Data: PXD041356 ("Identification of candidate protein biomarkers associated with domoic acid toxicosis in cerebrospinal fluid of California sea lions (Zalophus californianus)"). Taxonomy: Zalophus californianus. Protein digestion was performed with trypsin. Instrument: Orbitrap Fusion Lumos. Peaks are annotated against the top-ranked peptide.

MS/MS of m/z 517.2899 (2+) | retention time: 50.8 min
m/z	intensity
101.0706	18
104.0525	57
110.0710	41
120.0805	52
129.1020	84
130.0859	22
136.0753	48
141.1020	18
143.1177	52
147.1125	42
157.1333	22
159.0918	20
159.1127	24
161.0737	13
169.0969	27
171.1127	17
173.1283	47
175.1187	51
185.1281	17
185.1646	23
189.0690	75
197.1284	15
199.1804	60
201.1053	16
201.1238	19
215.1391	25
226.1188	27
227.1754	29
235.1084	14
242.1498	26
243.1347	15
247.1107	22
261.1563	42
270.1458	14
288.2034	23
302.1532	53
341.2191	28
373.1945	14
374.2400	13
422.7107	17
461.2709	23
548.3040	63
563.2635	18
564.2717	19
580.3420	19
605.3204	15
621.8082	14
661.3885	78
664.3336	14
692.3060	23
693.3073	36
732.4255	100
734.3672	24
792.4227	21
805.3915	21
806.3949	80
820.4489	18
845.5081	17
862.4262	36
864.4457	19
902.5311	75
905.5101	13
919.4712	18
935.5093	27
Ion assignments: 104.0525 [Imm-M], 129.1020 [y1-H2O], 130.0859 [y1-NH3], 147.1125 [y1], 161.0737 [a2], 189.0690 [b2], 242.1498 [internal GLA], 261.1563 [y2], 302.1532 [b3], 373.1945 [b4], 374.2400 [y3], 461.2709 [y4], 548.3040 [y5], 661.3885 [y6], 732.4255 [y7], 845.5081 [y8], 902.5311 [y9]
Top candidate: MGLALSSLNK
Confidence: 0.99
Mods: none
Molecular formula: C44H80N12O14S
Calculated mass: 1032.5638 Da
Precursor error: +1.4 ppm
Share of listed intensity explained: 39%
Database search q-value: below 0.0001
Protein's organism: Zalophus californianus